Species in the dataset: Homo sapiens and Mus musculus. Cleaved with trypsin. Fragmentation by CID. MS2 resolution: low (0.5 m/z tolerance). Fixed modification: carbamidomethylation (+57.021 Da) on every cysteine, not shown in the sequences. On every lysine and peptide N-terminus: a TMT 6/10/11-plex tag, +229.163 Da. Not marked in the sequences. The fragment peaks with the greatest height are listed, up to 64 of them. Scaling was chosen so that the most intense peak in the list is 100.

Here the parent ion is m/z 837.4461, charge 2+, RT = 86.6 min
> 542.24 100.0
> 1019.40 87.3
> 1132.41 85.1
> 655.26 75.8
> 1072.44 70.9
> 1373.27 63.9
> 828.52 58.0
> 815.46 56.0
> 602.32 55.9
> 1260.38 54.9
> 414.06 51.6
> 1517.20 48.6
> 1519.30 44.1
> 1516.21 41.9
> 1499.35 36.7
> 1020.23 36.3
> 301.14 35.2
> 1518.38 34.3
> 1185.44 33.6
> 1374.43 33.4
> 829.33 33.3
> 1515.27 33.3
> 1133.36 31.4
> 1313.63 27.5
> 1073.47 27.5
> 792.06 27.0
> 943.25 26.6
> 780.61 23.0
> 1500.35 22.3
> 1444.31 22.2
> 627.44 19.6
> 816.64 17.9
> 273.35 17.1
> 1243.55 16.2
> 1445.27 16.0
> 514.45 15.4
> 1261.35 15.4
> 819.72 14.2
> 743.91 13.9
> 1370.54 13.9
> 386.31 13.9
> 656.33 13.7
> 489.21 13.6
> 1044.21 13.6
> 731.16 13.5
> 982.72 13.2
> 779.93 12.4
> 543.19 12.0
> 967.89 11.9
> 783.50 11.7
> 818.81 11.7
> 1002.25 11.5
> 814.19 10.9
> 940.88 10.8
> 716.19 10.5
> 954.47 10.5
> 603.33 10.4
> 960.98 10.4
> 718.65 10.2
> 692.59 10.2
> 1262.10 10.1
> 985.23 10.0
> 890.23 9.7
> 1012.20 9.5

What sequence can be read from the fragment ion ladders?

The precursor has m/z 837.4461 and charge 2+, which gives a neutral mass of 1672.878 Da.

The y ladder begins at 19.018 (water plus a proton) and is read from the C-terminus:
y? 489.21: +470.19 = a gap, perhaps K(+229.16) + L/I
y? 602.32: +113.11 = L/I
y? 731.16: +128.84 = E
y? 1019.40: +288.24 = a gap, perhaps C(+57.02) + Q
y? 1132.41: +113.01 = L/I
y? 1260.38: +127.97 = Q
y? 1373.27: +112.89 = L/I
MH+ exceeds the last y ion by 300.61, corresponding to A with the terminal +229.16

The b ladder begins at 1.007 (a proton) and is read from the N-terminus:
b1 301.14: +300.13 = A with the terminal +229.16
b2 414.06: +112.92 = L/I
b3 542.24: +128.18 = Q
b4 655.26: +113.02 = L/I
b5 815.46: +160.20 = C(+57.02)
b6 943.25: +127.79 = Q
b7 1072.44: +129.19 = E
b8 1185.44: +113.00 = L/I
b9 1313.63: +128.19 = Q
b10 1370.54: +56.91 = G
From: last b ion; to: whole peptide (MH+ - H2O); difference: 285.33 = a gap, perhaps E + R, or V + W

Putting the steps together: ALQLCQELQG[gap 285.33]. This is not a full sequence. Read L as L or I.

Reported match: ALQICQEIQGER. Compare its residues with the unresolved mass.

ER accounts for the 285.33 gap (calc. 285.144).
Peptide mass: 1672.877 Da (calculated).

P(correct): 0.99
Ion assignments: 301.14 is b1; 386.31 is a2; 414.06 is b2; 489.21 is y4; 542.24 is b3; 543.19 is b3 isotope; 602.32 is y5; 603.33 is y5 isotope; 627.44 is a4; 655.26 is b4; 656.33 is b4 isotope; 731.16 is y6; 815.46 is b5; 816.64 is b5 isotope; 828.52 is prec-H2O^2+; 943.25 is b6; 1002.25 is y8-NH3; 1019.40 is y8; 1020.23 is y8 isotope; 1072.44 is b7; 1073.47 is b7 isotope; 1132.41 is y9; 1133.36 is y9 isotope; 1185.44 is b8; 1243.55 is y10-NH3; 1260.38 is y10; 1261.35 is y10 isotope; 1313.63 is b9; 1370.54 is b10; 1373.27 is y11; 1374.43 is y11 isotope